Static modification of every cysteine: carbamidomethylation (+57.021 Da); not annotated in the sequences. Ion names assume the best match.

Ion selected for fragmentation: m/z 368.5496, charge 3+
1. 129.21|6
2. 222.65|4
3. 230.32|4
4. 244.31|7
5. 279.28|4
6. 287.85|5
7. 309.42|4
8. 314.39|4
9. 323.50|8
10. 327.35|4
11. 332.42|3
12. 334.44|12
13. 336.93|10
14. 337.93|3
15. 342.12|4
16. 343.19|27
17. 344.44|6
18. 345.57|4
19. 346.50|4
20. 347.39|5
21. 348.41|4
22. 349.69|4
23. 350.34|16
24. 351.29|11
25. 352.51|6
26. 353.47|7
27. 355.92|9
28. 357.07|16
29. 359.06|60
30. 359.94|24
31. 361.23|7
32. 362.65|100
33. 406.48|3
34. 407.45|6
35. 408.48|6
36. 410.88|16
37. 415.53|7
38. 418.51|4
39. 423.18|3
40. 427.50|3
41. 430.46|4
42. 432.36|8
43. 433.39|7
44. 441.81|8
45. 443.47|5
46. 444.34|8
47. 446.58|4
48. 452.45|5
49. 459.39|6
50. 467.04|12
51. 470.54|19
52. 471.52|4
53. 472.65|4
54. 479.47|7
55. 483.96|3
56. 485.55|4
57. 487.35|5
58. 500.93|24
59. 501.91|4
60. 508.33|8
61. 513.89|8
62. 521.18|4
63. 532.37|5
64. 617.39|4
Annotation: {"362.65": "prec-H2O+++", "359.06": "b(7)++", "470.54": "b(9)-H2O++", "350.34": "b(3)", "459.39": "y(4)", "487.35": "b(4)", "617.39": "y(6)"}
Assignment: HLVHSAALQK
Assignment confidence: 98%
Mods: none | Precursor mass error: +2.0 ppm | Bond coverage: 4 of 9 | Species: Magallana gigas | Neutral mass: 1102.627 Da | Order not fixed by the main ion series: H1-V3, S5-A6, L8-K10

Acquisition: The specimen is from Magallana gigas. Sample conditions: material: gill mitochondria; extract: phosphoprotein-enriched mitochondrial proteins. The proteins underwent trypsin digestion. Fragments were measured at unit resolution, so match them within 0.5 m/z.